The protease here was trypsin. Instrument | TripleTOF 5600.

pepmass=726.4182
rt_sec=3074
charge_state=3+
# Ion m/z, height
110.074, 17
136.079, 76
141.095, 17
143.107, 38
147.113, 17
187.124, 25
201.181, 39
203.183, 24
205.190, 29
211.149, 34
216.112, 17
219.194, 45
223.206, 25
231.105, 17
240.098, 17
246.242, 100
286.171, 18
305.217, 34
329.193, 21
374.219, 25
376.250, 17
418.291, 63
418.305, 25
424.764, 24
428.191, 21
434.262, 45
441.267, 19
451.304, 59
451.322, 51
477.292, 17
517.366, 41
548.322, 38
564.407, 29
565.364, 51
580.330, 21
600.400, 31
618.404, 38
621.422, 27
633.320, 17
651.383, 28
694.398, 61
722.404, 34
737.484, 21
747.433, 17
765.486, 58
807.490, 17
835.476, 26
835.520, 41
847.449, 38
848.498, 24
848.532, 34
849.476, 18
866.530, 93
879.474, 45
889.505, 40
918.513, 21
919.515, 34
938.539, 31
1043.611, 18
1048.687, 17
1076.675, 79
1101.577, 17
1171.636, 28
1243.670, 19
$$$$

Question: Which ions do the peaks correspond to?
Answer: 136.079 imm. Y, 418.291 b1, 451.322 y1, 517.366 b2, 565.364 y2, 600.400 b3-H2O, 618.404 b3, 694.398 y3, 737.484 a4, 765.486 b4, 807.490 y4, 848.532 b5-H2O, 866.530 b5, 938.539 y5, 1076.675 b7, 1101.577 y6

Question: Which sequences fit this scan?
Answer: (itraq8)-IVTFTPLYMIENK(itraq8) (99%)

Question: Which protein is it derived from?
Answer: Vacuolar protein sorting 13 homolog A (VPS13A, A0ABI7YWS2), residues 2337 to 2349.

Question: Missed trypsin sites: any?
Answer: No missed sites.

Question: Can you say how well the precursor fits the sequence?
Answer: Referenced to the computed m/z of 726.4215, the error is -4.6 ppm.

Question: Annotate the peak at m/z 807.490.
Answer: The signal at m/z 807.490 is annotated y4: the last 4 residues (IENK), charge 1+.